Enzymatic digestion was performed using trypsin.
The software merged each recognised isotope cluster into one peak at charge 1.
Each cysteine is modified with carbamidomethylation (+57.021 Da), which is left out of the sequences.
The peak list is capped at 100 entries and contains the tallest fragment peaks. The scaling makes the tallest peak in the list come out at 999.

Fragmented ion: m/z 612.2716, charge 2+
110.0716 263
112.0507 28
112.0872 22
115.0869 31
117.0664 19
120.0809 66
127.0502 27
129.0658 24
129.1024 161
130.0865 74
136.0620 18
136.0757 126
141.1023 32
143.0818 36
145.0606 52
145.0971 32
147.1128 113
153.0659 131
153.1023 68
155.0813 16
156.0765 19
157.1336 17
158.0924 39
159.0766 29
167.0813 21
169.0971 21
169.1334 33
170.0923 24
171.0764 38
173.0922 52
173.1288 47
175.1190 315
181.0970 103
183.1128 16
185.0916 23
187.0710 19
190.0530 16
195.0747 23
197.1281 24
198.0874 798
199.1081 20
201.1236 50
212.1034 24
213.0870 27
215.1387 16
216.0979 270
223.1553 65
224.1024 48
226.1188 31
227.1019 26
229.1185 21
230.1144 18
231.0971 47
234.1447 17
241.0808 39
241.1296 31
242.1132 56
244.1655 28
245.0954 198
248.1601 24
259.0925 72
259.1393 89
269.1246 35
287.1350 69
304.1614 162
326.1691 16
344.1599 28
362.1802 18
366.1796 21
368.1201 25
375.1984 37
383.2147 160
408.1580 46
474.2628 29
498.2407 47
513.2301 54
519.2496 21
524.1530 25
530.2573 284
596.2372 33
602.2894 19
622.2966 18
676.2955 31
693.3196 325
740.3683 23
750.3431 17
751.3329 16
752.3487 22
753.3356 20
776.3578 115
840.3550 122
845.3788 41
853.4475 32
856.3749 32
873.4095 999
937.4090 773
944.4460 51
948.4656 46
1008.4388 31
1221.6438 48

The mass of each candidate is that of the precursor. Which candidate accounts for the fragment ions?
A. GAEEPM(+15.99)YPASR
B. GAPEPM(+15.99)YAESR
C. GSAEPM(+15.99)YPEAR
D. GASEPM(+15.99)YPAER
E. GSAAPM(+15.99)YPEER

Answer: E, GSAAPM(+15.99)YPEER. The matched b and y ions number 2 for A, 3 for B, 5 for C, 6 for D and 10 for E.

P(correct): 99%
Fragment assignments:
y7-CH4SO 873.4095
b3-H2O 198.0874
y7 937.4090
y5 693.3196
y1 175.1190
y4 530.2573
b3 216.0979
int(PM(+15.99)) 245.0954
y2 304.1614
Imm-Y 136.0757
y6 840.3550
y6-CH4SO 776.3578
a4 259.1393
int(EE) 259.0925
b4 287.1350
y4-NH3 513.2301
b2 145.0606
y8-CH4SO 944.4460
int(EE-CO) 231.0971
int(PM(+15.99)Y) 408.1580
y1-NH3 158.0924
int(EE-H2O) 241.0808
int(AA) 143.0818
b4-H2O 269.1246
int(AP-CO) 141.1023
y8 1008.4388
int(AA-CO) 115.0869
y5-NH3 676.2955
int(SA) 159.0766
b2-H2O 127.0502
int(PE) 227.1019
int(SAA-H2O) 212.1034
Imm-R-NH3 112.0872
b5-H2O 366.1796
int(AP) 169.0971
int(PE-CO) 199.1081
a2 117.0664
int(SAA) 230.1144